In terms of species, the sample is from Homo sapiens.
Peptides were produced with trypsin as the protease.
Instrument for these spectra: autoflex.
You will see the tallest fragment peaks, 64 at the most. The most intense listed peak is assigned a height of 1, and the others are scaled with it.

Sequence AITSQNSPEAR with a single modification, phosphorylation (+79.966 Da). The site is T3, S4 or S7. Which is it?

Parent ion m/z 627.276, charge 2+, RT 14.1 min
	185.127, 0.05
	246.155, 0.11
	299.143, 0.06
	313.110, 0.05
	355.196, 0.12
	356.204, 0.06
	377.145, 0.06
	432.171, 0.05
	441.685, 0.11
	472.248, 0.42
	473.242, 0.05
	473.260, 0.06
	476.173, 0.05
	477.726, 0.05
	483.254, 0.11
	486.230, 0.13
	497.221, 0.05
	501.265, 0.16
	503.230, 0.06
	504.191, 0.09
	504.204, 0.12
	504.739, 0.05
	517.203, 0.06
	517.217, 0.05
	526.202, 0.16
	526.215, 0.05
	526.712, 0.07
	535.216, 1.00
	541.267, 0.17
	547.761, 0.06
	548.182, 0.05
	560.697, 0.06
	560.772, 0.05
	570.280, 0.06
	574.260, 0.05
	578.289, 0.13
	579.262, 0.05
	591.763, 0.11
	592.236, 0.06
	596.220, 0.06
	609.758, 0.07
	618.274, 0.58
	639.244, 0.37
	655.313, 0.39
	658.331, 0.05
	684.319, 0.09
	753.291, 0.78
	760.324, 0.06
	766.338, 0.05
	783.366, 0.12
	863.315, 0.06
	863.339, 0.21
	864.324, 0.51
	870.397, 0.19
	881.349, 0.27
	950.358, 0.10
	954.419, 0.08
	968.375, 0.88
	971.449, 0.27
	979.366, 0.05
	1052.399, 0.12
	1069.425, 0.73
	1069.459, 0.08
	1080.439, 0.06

The site turns out to be S7: AITSQNS[+79.9663]PEAR. The observation of y5+ at 639.244, y6+ at 753.291 and y7+ at 881.349 is consistent with S7 and inconsistent with S4. y5+ at 639.244, y6+ at 753.291 and y8+ at 968.375 can be explained by S7 but not by T3.

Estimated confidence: 99%
Interpreted peaks:
246.155	y2+
472.248	y4+
639.244	y5+
753.291	y6+
377.145	y6++
881.349	y7+
968.375	y8+
1069.425	y9+
535.216	y9++
591.763	y10++
185.127	b2+
501.265	b5+
541.267	y5-H3PO4+
655.313	y6-H3PO4+
783.366	y7-H3PO4+
863.339	y7-H2O+
864.324	y7-NH3+
432.171	y7-H2O++
870.397	y8-H3PO4+
950.358	y8-H2O+
476.173	y8-NH3++
971.449	y9-H3PO4+
1052.399	y9-NH3+
486.230	y9-H3PO4++
526.215	y9-H2O++
526.712	y9-NH3++
355.196	b4-H2O+
483.254	b5-H2O+
684.319	b7-H3PO4+
578.289	parent-H3PO4++
618.274	parent-H2O++